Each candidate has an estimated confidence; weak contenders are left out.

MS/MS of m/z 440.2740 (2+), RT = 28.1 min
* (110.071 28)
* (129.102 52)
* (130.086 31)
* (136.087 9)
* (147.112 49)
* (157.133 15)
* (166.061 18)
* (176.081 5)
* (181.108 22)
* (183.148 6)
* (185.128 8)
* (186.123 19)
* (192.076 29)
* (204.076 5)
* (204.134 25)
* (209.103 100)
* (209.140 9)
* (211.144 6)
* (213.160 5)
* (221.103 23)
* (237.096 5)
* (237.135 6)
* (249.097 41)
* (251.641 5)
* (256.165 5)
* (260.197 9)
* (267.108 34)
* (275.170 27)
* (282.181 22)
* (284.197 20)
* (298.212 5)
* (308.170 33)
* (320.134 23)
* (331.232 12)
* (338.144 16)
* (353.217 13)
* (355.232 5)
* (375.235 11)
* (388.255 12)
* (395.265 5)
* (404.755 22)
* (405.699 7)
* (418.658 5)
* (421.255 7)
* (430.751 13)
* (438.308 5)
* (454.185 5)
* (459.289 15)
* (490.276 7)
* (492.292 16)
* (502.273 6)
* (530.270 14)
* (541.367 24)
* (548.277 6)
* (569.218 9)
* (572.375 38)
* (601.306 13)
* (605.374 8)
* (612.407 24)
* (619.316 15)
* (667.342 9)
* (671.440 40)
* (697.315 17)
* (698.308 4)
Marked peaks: 147.112 [y1 +K] | 204.134 [y2 +G] | 275.170 [y3 +A] | 388.255 [y4 +I] | 459.289 [y5 +A] | 572.375 [y6 +I] | 671.440 [y7 +V] | 404.755 [y8 2+ +H] | 209.103 [b2 +AH] | 308.170 [b3 +V] | 421.255 [b4 +I] | 492.292 [b5 +A] | 605.374 [b6 +I] | 129.102 [y1-H2O] | 130.086 [y1-NH3] | 186.123 [y2-H2O] | 181.108 [a2] | 157.133 [int. IA-CO] | 185.128 [int. IA] | 209.140 [int. HV-CO] | 213.160 [int. VI] | 237.135 [int. HV] | 256.165 [int. AIA] | 284.197 [int. VIA] | 298.212 [int. IAI] | 110.071 [immonium H]
Possible peptides:
#1 AHVIAIAGK 0.99
Modifications: none | Molecular formula: C40H70N12O10 | Monoisotopic mass: 878.5338 Da | Intensity explained: 56% | Protein: AAA family ATPase (GXM18_01115, A0ABX6J298) | Location: 2-10 | Precursor neutral mass: 878.533 Da | Residues the ladder does not order: none
Further peaks fit a co-eluting peptide: EHAPIAIK, charge 2, m/z 439.76; its peaks: 260.197 [y2] | 267.108 [b2] | 331.232 [y3] | 338.144 [b3] | 541.367 [y5] | 548.277 [b5] | 612.407 [y6] | 619.316 [b6]

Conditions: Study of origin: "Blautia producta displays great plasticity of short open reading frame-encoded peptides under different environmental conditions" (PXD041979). Sample: Blautia producta ATCC 27340 = DSM 2950. Conditions of this sample: strain: DSM 2950; genome: CP039126; material: cells; time: exponential phase; medium: YCFA; extract: low-molecular-weight fraction, basic depletion (ACN/TEAB). Proteins were proteolysed with trypsin. These are HCD spectra.